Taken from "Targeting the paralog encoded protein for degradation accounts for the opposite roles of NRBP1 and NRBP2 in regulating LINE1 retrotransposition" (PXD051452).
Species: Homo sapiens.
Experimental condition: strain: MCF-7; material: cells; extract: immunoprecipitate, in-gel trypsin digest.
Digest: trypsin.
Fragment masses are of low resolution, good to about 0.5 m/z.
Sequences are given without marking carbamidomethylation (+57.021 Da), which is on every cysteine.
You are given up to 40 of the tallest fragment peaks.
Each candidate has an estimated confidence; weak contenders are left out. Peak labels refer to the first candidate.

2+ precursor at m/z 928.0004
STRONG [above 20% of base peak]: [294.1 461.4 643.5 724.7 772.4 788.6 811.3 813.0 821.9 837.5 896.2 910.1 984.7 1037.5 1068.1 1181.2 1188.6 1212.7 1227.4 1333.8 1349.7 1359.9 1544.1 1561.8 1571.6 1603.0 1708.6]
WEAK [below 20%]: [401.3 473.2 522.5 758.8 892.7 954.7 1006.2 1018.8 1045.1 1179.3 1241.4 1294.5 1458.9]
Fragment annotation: 294.1 y_2 | 522.5 y_4 | 837.5 y_7 | 984.7 y_8 | 1212.7 y_10 | 1359.9 y_11 | 1458.9 y_12 | 1571.6 y_13 | 821.9 y_14^2 | 643.5 b_6 | 1018.8 b_9 | 1333.8 b_12 | 1561.8 b_14 | 813.0 y_14-H2O^2 | 1544.1 b_14-H2O
Ranked matches:
- VIALVM(ox)DIFTDVDIFK 0.99
Modifications: oxidation on M6
Elemental formula: C87H139N17O25S
Calculated mass: 1853.9849 Da
Precursor mass error: +0.7 ppm
Explained intensity: 46%
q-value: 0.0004
Protein: Protein FAM83B (FAM83B, Q5T0W9)
Location: 149-164
Taxon: Homo sapiens
Observed mass: 1853.986 Da
Residues whose order the peaks leave open: V1-I2, D7-I8, T10-V12, D13-I14, F15-K16